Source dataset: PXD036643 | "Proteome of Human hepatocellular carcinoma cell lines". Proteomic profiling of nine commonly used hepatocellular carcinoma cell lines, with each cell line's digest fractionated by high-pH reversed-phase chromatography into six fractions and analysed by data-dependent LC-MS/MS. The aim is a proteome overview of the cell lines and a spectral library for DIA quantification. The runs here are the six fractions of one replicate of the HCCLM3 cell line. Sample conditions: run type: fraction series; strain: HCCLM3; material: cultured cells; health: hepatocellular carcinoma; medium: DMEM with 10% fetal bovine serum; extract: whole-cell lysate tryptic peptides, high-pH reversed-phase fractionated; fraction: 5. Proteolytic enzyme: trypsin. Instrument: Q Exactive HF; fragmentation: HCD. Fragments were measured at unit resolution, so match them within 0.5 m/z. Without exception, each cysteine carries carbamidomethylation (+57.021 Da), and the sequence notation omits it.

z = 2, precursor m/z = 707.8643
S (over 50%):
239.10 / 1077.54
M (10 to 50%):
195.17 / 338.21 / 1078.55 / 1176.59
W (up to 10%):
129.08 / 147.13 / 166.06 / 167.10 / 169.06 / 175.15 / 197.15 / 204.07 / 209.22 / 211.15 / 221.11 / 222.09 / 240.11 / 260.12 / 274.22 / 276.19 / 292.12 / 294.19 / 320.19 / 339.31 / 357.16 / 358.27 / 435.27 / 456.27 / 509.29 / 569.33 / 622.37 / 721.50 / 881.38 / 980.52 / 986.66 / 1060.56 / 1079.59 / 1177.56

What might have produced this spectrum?
THVPVCVLGNYR
Certainty: 99%

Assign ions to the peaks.
y9 1077.54
b2 239.10
y2 or b3 338.21
y9 M+1 1078.55
y10 1176.59
y7 881.38
b2-NH3 222.09
a2 211.15
y4 509.29
b2-H2O 221.11
y8 980.52
y1 175.15
y10 M+1 1177.56
y5 622.37
y6 721.50

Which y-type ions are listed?
y1, y4, y5, y6, y7, y8, y9 and y10.

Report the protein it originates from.
Rab-like protein 6 (RABL6, Q3YEC7), residues 167 to 178.

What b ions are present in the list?
b2.